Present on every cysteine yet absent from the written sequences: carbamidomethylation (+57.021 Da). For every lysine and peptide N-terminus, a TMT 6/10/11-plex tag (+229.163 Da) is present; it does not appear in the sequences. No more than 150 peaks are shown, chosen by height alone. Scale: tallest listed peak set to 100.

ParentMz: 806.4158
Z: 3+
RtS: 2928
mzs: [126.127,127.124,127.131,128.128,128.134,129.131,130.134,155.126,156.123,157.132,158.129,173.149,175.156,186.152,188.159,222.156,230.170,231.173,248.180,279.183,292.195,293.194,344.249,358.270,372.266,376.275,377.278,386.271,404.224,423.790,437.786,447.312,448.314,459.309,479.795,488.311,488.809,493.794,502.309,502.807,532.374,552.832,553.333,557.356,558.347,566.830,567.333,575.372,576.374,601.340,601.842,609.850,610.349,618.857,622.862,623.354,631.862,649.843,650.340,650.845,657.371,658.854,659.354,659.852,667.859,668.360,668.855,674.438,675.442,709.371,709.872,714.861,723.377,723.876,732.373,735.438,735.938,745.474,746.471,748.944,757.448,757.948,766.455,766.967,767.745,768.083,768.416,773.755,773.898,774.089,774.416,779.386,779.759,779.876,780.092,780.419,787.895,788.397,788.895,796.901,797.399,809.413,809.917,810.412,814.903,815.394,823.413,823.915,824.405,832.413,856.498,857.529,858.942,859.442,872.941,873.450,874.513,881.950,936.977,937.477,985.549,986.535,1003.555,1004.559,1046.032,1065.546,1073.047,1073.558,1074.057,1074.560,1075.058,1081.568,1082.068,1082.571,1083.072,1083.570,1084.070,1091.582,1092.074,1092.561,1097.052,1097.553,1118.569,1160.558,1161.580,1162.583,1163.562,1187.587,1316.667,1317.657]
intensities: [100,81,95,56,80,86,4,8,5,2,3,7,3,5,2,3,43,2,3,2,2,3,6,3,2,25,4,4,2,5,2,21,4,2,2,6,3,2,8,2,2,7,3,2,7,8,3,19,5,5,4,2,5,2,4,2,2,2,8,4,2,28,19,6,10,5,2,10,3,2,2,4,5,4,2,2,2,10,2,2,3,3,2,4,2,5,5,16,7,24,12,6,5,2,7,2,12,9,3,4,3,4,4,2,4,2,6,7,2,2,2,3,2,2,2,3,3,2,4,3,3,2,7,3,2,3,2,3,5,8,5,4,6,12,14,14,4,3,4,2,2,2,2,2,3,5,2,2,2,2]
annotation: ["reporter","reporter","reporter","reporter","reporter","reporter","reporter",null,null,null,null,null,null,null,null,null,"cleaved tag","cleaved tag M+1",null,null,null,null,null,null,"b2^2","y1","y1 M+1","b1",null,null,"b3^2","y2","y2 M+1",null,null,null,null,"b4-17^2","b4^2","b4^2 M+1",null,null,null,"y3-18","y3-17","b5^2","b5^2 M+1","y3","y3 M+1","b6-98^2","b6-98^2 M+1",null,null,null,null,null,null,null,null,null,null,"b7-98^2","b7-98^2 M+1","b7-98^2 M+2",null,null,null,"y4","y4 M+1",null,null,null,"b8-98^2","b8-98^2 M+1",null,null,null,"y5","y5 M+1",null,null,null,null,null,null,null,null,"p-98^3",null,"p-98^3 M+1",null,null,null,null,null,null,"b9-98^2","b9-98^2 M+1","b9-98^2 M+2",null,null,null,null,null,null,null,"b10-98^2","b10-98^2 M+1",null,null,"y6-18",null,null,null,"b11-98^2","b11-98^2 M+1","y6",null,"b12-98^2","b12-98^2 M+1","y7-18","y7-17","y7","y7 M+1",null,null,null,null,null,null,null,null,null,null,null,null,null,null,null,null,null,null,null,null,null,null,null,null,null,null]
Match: RKMEES(ph)DEEAVQAK (prob. 99%)
Chemical formula: C90[13C]12H173N23[15N]3O36PS
Intensity explained: 70%
Cleavages seen: 12 of 13
Source protein: Lysine-specific demethylase 2A (KDM2A, Q9Y2K7)
Location: 687-700
Protein's organism: Homo sapiens
Measured neutral mass: 2416.226 Da

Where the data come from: Material from Homo sapiens was analysed. Experimental condition: material: biliary tract cancer cells; strain: KKU-100; time: 15 min; extract: Fe(III)-IMAC phosphopeptide enrichment. Digestion: trypsin. Instrument used: Q Exactive.